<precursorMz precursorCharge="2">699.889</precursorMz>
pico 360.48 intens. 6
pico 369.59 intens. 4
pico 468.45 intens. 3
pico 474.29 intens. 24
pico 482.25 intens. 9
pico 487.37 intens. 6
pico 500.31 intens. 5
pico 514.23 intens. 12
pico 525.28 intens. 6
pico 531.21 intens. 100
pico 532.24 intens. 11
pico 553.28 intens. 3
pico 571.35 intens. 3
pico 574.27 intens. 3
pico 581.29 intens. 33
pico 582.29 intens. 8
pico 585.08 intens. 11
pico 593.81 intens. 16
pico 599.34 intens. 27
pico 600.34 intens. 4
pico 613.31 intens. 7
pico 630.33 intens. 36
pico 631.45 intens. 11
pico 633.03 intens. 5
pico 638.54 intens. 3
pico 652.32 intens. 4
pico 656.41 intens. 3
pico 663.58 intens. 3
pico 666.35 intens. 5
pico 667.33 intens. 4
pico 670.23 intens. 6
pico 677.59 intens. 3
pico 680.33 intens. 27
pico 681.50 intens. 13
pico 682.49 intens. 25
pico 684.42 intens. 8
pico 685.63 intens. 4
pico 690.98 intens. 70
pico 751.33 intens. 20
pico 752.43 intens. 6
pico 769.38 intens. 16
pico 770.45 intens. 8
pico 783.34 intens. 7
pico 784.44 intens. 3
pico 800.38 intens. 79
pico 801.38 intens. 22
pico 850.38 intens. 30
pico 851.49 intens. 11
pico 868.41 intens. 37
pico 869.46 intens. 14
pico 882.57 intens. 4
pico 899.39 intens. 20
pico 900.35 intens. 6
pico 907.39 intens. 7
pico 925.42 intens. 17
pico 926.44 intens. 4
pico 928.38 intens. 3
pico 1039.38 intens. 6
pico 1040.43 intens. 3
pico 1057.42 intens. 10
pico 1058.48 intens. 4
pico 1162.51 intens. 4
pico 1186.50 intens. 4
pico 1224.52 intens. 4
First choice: VLEGTVVAVGNGQR
Confidence in the match: 99%
Alternative assignments: none in contention
Molecular formula: C59H103N19O20; Theoretical neutral mass: 1397.7627 Da; Matched intensity: 85%; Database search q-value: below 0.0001; From protein: 10 kDa heat shock protein, mitochondrial (BEMITA_LOCUS8462, A0A9P0AEP9); Location: 69-82; Taxon: Bemisia tabaci; Neutral mass: 1397.763 Da; Order not shown by the fragments: V1-L2, G4-T5, V7-A8, N11-Q13
Identified fragments:
y4 474.29
b5-18 482.25
b5 500.31
y5-17 514.23
y5 531.21
y5 isotope 532.24
a6 571.35
b6-18 581.29
b6-18 isotope 582.29
y12(2+) 593.81
b6 599.34
b6 isotope 600.34
y6-17 613.31
y6 630.33
y6 isotope 631.45
b7-18 680.33
b7-18 isotope 681.50
y7-17 684.42
prec-18(2+) 690.98
b8-18 751.33
b8-18 isotope 752.43
b8 769.38
b8 isotope 770.45
y8-17 783.34
y8-17 isotope 784.44
y8 800.38
y8 isotope 801.38
b9-18 850.38
b9-18 isotope 851.49
b9 868.41
b9 isotope 869.46
y9 899.39
y9 isotope 900.35
b10-18 907.39
b10 925.42
b10 isotope 926.44
y11 1057.42
y11 isotope 1058.48
y12 1186.50
b13 1224.52

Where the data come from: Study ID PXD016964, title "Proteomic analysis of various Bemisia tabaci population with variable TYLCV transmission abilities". The sample is from Bemisia tabaci. Conditions of this sample: material: whole adult insects; medium: cotton seedlings. Cleavage enzyme: trypsin. Spectra from LTQ Orbitrap Velos. The fragment scans are low resolution (about ±0.5 m/z).